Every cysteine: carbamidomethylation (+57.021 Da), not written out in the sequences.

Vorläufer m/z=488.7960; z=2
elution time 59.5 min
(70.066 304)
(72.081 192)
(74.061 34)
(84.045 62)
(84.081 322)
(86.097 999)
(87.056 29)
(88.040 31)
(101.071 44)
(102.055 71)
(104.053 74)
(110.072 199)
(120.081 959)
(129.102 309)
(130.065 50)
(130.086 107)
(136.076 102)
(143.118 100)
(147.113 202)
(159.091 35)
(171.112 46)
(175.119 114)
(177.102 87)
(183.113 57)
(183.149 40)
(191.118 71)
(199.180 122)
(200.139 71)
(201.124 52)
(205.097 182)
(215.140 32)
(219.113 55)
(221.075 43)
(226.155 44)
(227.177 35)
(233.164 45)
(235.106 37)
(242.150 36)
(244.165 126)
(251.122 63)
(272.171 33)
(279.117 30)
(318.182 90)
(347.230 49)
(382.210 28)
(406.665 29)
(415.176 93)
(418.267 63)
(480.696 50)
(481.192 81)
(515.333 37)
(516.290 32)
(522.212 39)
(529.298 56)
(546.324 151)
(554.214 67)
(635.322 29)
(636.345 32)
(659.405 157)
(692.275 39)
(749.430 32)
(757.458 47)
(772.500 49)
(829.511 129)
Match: FGLIQASIK 99%
Modified residues: none
Error: +2.2 ppm
Matched intensity: 63%
Bonds covered: 7 of 8
Protein match: Sugar phosphate phosphatase (100121092, A0A7M7G664)
Location: 448-456
Species: Nasonia vitripennis
Stretches of unproven order: S7-I8
Fragment ions: Q-NH3 immonium (84.045); K-NH3 immonium (84.081); L/I immonium (86.097); Q immonium (101.071); F immonium (120.081); y1-H2O (129.102); y1-NH3 (130.086); internal GL-CO (143.118); y1 (147.113); internal GL (171.112); a2 (177.102); internal LI-CO (199.180); y4-NH3++ (201.124); b2 (205.097); internal LI (227.177); internal IQ (242.150); b3 (318.182); y3 (347.230); y4 (418.267); y5-NH3 (529.298); y5 (546.324); y6 (659.405); y7 (772.500); y8 (829.511)

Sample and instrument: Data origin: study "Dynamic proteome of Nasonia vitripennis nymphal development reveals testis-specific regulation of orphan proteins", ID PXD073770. The analysed material came from Nasonia vitripennis. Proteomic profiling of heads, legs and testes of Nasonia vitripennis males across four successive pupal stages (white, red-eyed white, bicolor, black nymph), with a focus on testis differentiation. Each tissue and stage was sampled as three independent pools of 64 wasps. Protein cleavage by trypsin. The spectra were recorded on Q Exactive HF.